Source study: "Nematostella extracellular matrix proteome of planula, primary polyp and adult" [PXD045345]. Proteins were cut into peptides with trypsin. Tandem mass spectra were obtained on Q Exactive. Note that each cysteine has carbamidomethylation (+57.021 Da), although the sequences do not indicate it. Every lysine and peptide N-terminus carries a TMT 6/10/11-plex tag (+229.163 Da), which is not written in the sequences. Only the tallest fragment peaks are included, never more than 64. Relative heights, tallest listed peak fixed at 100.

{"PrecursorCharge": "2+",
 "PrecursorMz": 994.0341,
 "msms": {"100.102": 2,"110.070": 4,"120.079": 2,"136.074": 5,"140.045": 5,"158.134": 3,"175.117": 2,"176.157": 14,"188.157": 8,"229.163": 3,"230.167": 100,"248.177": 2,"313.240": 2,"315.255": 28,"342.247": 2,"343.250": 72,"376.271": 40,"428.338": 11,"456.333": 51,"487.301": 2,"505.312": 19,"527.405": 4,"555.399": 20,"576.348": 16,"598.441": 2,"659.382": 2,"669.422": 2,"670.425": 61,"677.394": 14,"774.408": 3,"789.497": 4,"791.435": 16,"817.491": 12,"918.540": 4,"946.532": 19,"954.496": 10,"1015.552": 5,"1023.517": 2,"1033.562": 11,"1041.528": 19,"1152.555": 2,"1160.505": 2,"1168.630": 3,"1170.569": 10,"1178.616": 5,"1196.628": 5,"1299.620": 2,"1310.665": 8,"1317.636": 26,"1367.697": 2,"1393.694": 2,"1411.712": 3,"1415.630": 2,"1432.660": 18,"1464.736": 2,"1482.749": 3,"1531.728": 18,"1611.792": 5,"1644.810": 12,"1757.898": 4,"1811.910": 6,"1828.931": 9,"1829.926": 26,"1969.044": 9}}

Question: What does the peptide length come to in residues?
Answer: 13 residues.

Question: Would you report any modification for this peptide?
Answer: No.

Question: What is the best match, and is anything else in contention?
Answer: LIVDFESYNTAEK - 0.99

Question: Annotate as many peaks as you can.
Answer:
y(1): 376.271
y(2): 505.312
y(3): 576.348
y(4): 677.394
y(5): 791.435
y(6): 954.496
y(7): 1041.528
y(8): 1170.569
y(9): 1317.636
y(10): 1432.660
y(11): 1531.728
y(12): 1644.810
b(1): 343.250
b(2): 456.333
b(3): 555.399
b(4): 670.425
b(5): 817.491
b(6): 946.532
b(7): 1033.562
b(8): 1196.628
b(9): 1310.665
b(10): 1411.712
b(11): 1482.749
b(12): 1611.792
y(2)-H2O: 487.301
y(4)-H2O: 659.382
y(5)-NH3: 774.408
y(7)-H2O: 1023.517
y(8)-H2O: 1152.555
y(9)-H2O: 1299.620
y(10)-NH3: 1415.630
b(7)-H2O: 1015.552
b(8)-H2O: 1178.616
b(10)-H2O: 1393.694
b(11)-H2O: 1464.736
a(1): 315.255
a(2): 428.338
a(3): 527.405
a(5): 789.497
a(6): 918.540
a(8): 1168.630
immonium F: 120.079
immonium Y: 136.074
intact tag: 230.167

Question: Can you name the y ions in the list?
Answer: y1, y2, y3, y4, y5, y6, y7, y8, y9, y10, y11 and y12.

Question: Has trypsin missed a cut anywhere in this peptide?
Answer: The peptide contains none.